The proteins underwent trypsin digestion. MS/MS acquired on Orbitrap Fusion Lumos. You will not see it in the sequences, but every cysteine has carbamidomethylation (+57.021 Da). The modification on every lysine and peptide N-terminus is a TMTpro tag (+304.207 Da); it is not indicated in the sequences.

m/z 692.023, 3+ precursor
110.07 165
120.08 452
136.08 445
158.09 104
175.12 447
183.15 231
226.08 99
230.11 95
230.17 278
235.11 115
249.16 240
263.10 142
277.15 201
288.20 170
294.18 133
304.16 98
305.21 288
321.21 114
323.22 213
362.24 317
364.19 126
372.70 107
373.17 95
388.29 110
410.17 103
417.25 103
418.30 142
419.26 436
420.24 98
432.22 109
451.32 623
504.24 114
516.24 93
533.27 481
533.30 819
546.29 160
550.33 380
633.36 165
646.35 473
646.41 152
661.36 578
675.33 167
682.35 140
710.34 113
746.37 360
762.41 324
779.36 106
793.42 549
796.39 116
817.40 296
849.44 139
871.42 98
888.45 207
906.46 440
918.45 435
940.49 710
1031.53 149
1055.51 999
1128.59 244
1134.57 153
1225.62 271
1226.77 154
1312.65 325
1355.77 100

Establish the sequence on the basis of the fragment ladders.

A precursor at m/z 692.023 with charge 3+ means a neutral mass of 2073.047 Da.

The y series goes from the C-terminus, and its starting value is water plus a proton (19.018):
y1 175.12: +156.10 = R
y2 304.16: +129.04 = E
y3 432.22: +128.06 = Q
y4 533.27: +101.05 = T
y5 646.35: +113.08 = L/I
y6 793.42: +147.07 = F
y7 940.49: +147.07 = F
y8 1055.51: +115.02 = D
y10 1225.62: +170.11 = perhaps A + V, or G + L/I (order unknown)
y11 1312.65: +87.03 = S
Delta (MH+ - last y): 761.40 = a gap, left open

b series (read from the N-terminus; start 1.007, a proton):
b1 362.24: +361.23 = G with the terminal +304.21
b2 419.26: +57.02 = G
b3 533.30: +114.04 = N
b4 661.36: +128.06 = Q
b5 762.41: +101.05 = T
b6 849.44: +87.03 = S
b7 906.46: +57.02 = G
b9 1134.57: +228.11 = perhaps D + L/I, or E + V, or M + P (order unknown)

Between the cleavages of b 906.46 and y 1055.51, by the precursor mass: 113.09 = L/I

Peptide: GGNQTSGIDFFITQER | calculated mass: 2073.045 Da. The mass differences alone cannot distinguish L from I.

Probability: 99%
Fragment matches: 175.12 y1, 304.16 y2, 432.22 y3, 533.27 y4, 646.35 y5, 793.42 y6, 940.49 y7, 1055.51 y8, 1225.62 y10, 1312.65 y11, 362.24 b1, 419.26 b2, 533.30 b3, 661.36 b4, 762.41 b5, 849.44 b6, 906.46 b7, 1134.57 b9, 158.09 y1-NH3, 516.24 y4-NH3, 888.45 b7-H2O, 633.36 a4, 230.11 internal QT, 235.11 internal DF-CO, 263.10 internal DF, 373.17 internal SGID, 410.17 internal DFF, 120.08 imm F, 305.21 intact tag